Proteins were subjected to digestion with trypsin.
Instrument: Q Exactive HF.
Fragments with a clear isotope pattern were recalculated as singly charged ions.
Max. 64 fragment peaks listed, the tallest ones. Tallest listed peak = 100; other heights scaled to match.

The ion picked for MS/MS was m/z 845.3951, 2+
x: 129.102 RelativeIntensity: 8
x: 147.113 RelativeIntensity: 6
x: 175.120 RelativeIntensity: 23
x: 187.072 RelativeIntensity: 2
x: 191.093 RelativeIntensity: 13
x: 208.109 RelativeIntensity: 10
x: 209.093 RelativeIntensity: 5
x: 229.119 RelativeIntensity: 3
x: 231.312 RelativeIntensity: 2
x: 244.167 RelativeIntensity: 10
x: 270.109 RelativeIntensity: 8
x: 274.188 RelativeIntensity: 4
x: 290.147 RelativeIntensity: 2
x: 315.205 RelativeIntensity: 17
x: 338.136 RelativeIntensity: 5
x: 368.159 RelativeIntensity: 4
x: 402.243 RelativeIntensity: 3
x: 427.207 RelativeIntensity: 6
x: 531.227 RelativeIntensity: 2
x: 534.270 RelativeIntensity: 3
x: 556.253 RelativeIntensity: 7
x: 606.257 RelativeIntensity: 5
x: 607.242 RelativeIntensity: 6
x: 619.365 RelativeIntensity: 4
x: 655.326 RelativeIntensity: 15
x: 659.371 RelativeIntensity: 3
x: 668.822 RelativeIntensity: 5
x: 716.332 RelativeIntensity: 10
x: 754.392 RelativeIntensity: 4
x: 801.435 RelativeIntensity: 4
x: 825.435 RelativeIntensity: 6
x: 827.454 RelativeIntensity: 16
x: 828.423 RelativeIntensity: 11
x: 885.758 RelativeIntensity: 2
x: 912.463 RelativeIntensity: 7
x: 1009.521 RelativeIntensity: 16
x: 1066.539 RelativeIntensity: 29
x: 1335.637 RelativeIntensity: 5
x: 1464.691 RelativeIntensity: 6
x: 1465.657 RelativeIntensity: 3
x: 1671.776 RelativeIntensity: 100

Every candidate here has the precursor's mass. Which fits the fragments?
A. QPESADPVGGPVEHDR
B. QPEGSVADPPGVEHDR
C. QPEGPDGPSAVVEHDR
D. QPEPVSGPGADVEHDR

C

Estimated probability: 0.99
Ions assigned: 175.120 y1 | 208.109 b2-H2O | 209.093 b2-NH3 | 270.109 int(GPD) | 290.147 y2 | 338.136 b3-NH3 | 427.207 y3 | 556.253 y4 | 606.257 b6-H2O | 607.242 b6-NH3 | 655.326 y5 | 754.392 y6 | 825.435 y7 | 912.463 y8 | 1009.521 y9 | 1066.539 y10 | 1335.637 y13 | 1464.691 y14